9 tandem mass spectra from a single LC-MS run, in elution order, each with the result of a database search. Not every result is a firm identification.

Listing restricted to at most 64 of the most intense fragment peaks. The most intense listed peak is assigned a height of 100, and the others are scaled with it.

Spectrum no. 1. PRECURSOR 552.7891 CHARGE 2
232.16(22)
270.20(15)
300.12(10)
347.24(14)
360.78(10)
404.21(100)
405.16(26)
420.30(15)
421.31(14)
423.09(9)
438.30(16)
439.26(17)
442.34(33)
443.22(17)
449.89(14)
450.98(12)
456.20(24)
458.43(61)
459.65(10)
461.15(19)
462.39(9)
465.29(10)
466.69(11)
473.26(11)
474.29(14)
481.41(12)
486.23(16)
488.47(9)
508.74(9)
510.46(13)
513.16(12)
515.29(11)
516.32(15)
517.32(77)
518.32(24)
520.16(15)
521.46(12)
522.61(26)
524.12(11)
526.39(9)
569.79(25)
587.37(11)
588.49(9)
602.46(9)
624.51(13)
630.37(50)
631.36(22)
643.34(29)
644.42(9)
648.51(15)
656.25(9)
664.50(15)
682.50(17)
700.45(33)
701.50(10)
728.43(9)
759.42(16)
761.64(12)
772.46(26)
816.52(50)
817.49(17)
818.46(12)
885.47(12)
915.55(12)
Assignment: STVGEILGDGR with an M+1 precursor
Probability correct: 99%
Next best: none close
Modified residues: none; Elemental formula: C45H78N14O18; Monoisotopic mass: 1102.5619 Da; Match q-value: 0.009
Peak labels: y2 at 232.16; b3-H2O at 270.20; y3 at 347.24; y4 at 404.21; y4 M+1 at 405.16; b5-H2O at 456.20; y9²⁺ at 458.43; b5 at 474.29; y5 at 517.32; y5 M+1 at 518.32; b6 at 587.37; y6 at 630.37; y6 M+1 at 631.36; b7 at 700.45; b7 M+1 at 701.50; y7 at 759.42; y8 at 816.52; y8 M+1 at 817.49; y9 at 915.55

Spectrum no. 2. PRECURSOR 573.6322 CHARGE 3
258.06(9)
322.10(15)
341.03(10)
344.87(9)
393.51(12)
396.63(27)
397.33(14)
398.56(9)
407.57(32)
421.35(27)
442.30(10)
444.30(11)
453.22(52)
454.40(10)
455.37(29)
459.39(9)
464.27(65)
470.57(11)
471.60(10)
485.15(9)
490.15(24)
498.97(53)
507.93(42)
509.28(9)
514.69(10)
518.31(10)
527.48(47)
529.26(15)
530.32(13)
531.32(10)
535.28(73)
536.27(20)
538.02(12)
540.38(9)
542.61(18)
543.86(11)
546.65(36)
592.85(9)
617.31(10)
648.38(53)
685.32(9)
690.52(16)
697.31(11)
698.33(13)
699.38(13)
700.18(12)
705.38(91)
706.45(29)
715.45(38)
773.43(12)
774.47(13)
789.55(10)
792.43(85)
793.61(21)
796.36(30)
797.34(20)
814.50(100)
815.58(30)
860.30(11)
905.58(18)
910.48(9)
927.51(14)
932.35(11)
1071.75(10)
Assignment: QATK(carb)DAGVISGLNVM(ox)R
Probability correct: 65%
Next best: (carb)-QATKDAGVISGLNVM(ox)R, probability 20%
Peak labels under the best match: y2 at 322.10; b8²⁺ at 407.57; y3 at 421.35; a4 or y8-H2O²⁺ at 444.30; y8²⁺ at 453.22; b9-H2O²⁺ or b4-NH3 at 455.37; b9²⁺ at 464.27; b10-H2O²⁺ at 498.97; b10²⁺ at 507.93; y4-NH3 at 518.31; b11-H2O²⁺ at 527.48; y4 at 535.28; b12²⁺ at 592.85; y5 at 648.38; b7-NH3 at 698.33; b14²⁺ at 699.38; y6 at 705.38; y6 M+1 at 706.45; b7 at 715.45; y7-H2O at 774.47; y7 at 792.43; y7 M+1 at 793.61; b8 at 814.50; b8 M+1 at 815.58; y8 at 905.58; b9 at 927.51

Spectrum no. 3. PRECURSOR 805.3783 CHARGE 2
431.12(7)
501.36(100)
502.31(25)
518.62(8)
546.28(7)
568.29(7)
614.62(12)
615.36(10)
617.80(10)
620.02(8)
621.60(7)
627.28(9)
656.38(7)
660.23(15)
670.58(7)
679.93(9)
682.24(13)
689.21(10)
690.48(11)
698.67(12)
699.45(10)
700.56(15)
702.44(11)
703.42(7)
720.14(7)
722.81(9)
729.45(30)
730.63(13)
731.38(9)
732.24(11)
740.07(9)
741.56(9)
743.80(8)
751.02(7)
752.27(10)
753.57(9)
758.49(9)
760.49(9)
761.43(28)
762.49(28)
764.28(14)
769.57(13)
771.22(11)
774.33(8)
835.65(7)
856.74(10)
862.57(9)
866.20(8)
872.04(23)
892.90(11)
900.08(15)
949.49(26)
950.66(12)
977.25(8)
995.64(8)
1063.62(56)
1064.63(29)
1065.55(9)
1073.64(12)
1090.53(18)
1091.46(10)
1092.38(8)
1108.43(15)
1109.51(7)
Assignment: EDTSINGYDIPAGTR with an M+1 precursor
Probability correct: 99%
Next best: none close
Modified residues: none; Elemental formula: C67H105N19O27; Monoisotopic mass: 1607.7427 Da; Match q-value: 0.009
Peak labels: y5 at 501.36; y5 M+1 at 502.31; b5 at 546.28; y6 at 614.62; b6 at 660.23; y7 at 729.45; y7 M+1 at 730.63; y9 at 949.49; y9 M+1 at 950.66; b9 at 995.64; y10 at 1063.62; y10 M+1 at 1064.63; b10-H2O at 1090.53; b10-H2O M+1 at 1091.46; b10 at 1108.43; b10 M+1 at 1109.51

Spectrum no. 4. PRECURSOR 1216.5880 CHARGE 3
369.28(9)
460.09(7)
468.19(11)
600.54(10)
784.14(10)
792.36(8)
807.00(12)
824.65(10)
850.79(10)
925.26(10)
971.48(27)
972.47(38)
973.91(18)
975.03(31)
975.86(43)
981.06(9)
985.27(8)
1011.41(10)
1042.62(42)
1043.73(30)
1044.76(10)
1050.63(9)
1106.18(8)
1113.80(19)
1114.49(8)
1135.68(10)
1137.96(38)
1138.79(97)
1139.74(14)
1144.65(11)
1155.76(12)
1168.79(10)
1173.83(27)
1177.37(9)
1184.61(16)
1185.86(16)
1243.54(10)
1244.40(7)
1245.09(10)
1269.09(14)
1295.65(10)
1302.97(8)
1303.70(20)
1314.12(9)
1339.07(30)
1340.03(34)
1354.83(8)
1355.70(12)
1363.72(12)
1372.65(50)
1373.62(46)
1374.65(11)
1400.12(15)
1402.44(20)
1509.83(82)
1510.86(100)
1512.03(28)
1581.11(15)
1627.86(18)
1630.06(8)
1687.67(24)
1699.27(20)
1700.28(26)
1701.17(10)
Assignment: EVAVEEKEEEAEPSAAPAEAAPVEAAAPAAEVVEEK with an M+1 precursor
Probability correct: 90%
Next best: none close
Modified residues: none; Elemental formula: C156H248N38O62; Monoisotopic mass: 3645.7421 Da; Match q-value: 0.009
Peak labels: y9 at 971.48; y20²⁺ at 975.03; y10 at 1042.62; y10 M+1 at 1043.73; y11 at 1113.80; y24²⁺ at 1137.96; a10 at 1144.65; y12 at 1184.61; b11 at 1243.54; b11 M+1 at 1244.40; y13-H2O at 1295.65; y27²⁺ at 1302.97; b27²⁺ at 1339.07; b12-NH3 at 1355.70; b12 at 1372.65; b12 M+1 at 1373.62; y15 at 1509.83; y16 at 1581.11; b15 at 1627.86

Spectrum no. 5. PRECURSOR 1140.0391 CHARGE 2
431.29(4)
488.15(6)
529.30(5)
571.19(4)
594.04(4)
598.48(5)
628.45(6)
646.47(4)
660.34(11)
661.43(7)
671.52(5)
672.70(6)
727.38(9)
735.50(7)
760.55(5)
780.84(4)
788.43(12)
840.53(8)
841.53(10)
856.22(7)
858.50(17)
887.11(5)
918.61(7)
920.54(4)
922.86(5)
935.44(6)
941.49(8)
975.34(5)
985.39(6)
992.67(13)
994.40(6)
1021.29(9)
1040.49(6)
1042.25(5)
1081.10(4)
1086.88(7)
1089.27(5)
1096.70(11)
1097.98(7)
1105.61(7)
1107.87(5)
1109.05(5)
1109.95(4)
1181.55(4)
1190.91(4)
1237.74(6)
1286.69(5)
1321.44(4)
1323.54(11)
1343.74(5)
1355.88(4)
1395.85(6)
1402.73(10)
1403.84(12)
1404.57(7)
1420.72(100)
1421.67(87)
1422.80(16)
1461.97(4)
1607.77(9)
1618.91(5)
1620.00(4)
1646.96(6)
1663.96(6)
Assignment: VVISESGWPSDEGFGATAQNAR with an M+1 precursor
Probability correct: 99%
Next best: none close
Modified residues: none; Elemental formula: C98H148N28O35; Monoisotopic mass: 2277.0662 Da; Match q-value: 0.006
Peak labels: y4 at 488.15; y6 at 660.34; y8 at 788.43; b8-H2O at 840.53; b8-NH3 at 841.53; b8 at 858.50; y9 at 935.44; y10 at 992.67; y20²⁺ at 1040.49; b12 at 1286.69; y13 at 1323.54; b13 at 1343.74; y14-H2O at 1402.73; y14 at 1420.72; y14 M+1 at 1421.67; b16 at 1618.91; b16 M+1 at 1620.00

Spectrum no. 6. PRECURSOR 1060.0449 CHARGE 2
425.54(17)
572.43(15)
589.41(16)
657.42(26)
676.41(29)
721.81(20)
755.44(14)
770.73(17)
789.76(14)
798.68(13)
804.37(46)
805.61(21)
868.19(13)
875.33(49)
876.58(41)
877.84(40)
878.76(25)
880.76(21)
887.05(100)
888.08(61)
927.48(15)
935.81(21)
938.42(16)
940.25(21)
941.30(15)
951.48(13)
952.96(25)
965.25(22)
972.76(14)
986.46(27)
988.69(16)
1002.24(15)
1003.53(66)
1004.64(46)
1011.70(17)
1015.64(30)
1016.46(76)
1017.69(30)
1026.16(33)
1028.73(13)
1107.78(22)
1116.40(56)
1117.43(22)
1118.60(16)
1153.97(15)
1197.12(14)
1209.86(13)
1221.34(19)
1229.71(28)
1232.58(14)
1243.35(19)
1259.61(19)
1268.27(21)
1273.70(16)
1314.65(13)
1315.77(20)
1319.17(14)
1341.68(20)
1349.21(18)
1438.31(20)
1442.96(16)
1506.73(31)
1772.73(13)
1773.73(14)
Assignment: VFVPTDTELLQAQSDLWR with an M+1 precursor
Probability correct: 90%
Next best: none close
Modified residues: none; Elemental formula: C96H148N24O30; Monoisotopic mass: 2117.0793 Da; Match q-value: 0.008
Peak labels: y4 at 589.41; y5 at 676.41; y6 at 804.37; y7 at 875.33; y15²⁺ at 887.05; y8-NH3 at 986.46; y8 at 1003.53; y8 M+1 at 1004.64; y9 at 1116.40; y9 M+1 at 1117.43; y10 at 1229.71; b12 at 1314.65; y11-NH3 at 1341.68; y15 at 1772.73; y15 M+1 at 1773.73

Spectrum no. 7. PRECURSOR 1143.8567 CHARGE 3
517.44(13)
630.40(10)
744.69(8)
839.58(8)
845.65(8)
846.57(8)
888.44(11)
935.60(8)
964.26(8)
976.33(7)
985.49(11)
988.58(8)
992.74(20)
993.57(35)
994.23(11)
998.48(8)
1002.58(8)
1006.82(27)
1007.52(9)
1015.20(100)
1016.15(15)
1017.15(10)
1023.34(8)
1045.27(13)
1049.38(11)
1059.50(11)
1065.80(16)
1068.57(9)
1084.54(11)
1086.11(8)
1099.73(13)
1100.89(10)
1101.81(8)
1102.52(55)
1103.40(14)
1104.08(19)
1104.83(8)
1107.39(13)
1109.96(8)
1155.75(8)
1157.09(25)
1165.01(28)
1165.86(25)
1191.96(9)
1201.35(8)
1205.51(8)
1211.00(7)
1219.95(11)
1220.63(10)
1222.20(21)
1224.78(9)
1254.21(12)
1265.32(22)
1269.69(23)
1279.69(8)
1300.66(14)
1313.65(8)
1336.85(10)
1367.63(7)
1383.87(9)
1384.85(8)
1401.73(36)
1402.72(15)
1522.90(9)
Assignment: NGDGTSLNDLDPTTPDNFDK(carb)NYFTNLEVNR
Probability correct: 40%
Next best: none close
Peak labels: y4 at 517.44; y5 at 630.40; y7 at 845.65; y8 at 992.74; y16²⁺ at 1015.20; y17²⁺ at 1065.80; b11-H2O at 1084.54; b11 at 1102.52; b11 M+1 at 1103.40; y19²⁺ at 1165.01; b22²⁺ at 1219.95; y20²⁺ at 1222.20; y10 at 1269.69; b13 at 1300.66; b14 at 1401.73; b14 M+1 at 1402.72

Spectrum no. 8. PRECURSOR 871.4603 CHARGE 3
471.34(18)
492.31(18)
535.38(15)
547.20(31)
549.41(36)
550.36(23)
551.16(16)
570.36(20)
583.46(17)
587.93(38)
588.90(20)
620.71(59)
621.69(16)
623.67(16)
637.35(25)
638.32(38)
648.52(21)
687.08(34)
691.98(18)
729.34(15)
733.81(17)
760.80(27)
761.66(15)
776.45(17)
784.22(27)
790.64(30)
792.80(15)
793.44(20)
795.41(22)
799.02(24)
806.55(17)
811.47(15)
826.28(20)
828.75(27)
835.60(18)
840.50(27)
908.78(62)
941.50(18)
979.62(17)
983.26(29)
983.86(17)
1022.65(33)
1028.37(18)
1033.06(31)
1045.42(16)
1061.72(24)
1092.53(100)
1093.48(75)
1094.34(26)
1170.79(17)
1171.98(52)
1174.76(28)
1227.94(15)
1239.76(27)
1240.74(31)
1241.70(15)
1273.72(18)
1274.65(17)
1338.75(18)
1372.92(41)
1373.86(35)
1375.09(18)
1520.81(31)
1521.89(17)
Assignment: LIAEAAGYGSQLVVFPEAFVGGYPR with an M+1 precursor
Probability correct: 90%
Next best: none close
Modified residues: none; Elemental formula: C123H183N29O34; Monoisotopic mass: 2610.3482 Da; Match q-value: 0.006
Peak labels: y4 at 492.31; y5 at 549.41; b12²⁺ at 587.93; y11²⁺ at 620.71; b13²⁺ at 637.35; y6 at 648.52; b14²⁺ at 687.08; b15²⁺ at 760.80; y7 at 795.41; b11 at 1061.72; y10 at 1092.53; y10 M+1 at 1093.48; b23²⁺ at 1170.79; b12 at 1174.76; y11 at 1239.76; b13 at 1273.72; b13 M+1 at 1274.65; y12 at 1338.75; b14 at 1372.92; b14 M+1 at 1373.86

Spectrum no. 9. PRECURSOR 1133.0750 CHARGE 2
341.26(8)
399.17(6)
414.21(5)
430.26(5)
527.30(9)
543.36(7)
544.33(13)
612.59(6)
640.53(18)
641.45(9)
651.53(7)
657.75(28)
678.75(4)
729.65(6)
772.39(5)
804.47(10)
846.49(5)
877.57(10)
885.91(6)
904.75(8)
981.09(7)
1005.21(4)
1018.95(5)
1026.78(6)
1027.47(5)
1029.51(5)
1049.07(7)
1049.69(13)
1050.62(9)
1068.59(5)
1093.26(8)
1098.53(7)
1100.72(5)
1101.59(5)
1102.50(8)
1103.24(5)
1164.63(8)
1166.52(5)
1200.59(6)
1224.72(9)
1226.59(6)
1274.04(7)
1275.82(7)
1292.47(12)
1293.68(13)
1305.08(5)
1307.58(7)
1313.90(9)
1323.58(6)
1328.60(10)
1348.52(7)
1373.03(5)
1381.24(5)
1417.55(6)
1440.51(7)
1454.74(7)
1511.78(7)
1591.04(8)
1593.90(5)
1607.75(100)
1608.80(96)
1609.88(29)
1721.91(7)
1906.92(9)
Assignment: NPFGQIPAFQDGDLLLFESR with an M+1 precursor
Probability correct: 85%
Next best: none close
Modified residues: none; Elemental formula: C104H154N26O31; Monoisotopic mass: 2263.1273 Da
Peak labels: b3-H2O at 341.26; b4-NH3 at 399.17; b5-NH3 at 527.30; b5 at 544.33; b6-NH3 at 640.53; b6-NH3 M+1 at 641.45; y5 at 651.53; y14²⁺ at 804.47; y7 at 877.57; y9 at 1049.69; y9 M+1 at 1050.62; b10 at 1100.72; y10 at 1164.63; y11 at 1292.47; y14 at 1607.75; y14 M+1 at 1608.80

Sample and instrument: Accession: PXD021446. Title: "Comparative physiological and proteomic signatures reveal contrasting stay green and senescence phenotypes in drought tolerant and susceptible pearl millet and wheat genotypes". The study covers Triticum aestivum and [Pennisetum] glaucum subsp. monodii. SDS/phenol protein extraction, SDS-PAGE pre-fractionation, in-gel trypsin digestion; 1 µg peptides on EASY-Spray C18 50 cm column, 90 min gradient, nESI-MS/MS on LTQ Orbitrap Elite, top-20 CID data-dependent acquisition; NSAF label-free quantification. Sample details: extract: total protein, SDS-PAGE pre-fractionated, in-gel tryptic digest. The proteins underwent trypsin digestion. Data were collected with CID fragmentation on LTQ Orbitrap Elite. MS2 resolution: low (0.5 m/z tolerance).